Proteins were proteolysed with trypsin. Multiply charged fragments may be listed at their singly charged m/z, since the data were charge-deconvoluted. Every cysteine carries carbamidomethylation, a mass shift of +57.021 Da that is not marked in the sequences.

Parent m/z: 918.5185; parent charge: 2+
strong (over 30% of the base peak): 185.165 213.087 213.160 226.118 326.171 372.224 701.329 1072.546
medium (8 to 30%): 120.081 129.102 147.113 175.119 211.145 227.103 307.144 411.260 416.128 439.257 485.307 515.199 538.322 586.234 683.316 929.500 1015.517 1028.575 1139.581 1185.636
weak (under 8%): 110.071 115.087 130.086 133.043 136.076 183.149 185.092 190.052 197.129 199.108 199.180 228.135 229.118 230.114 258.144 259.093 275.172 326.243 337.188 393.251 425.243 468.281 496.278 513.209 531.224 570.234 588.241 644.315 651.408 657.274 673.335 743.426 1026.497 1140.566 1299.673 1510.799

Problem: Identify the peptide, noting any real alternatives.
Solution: VLLPDLLGPSCSVIPQK
Assignment confidence: 0.99
Lower-ranked matches: none close

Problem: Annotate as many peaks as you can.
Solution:
y1-H2O 129.102
y1-NH3 130.086
imm C(cam) 133.043
y1 147.113
int(LP-CO) 183.149
int(PS) 185.092
a2 185.165
int(LP) 211.145
int(PD) 213.087
b2 213.160
int(PQ) 226.118
int(DL) 229.118
y2-NH3 258.144
y2 275.172
int(LPD) 326.171
b3 326.243
y3 372.224
int(LLPD) 439.257
y4-NH3 468.281
y4 485.307
int(PDLLG) 496.278
int(PSCSV) 531.224
b5 538.322
b6 651.408
y9 1015.517
y10 1072.546
y11 1185.636
y14 1510.799

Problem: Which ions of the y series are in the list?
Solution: y1, y2, y3, y4, y9, y10, y11 and y14.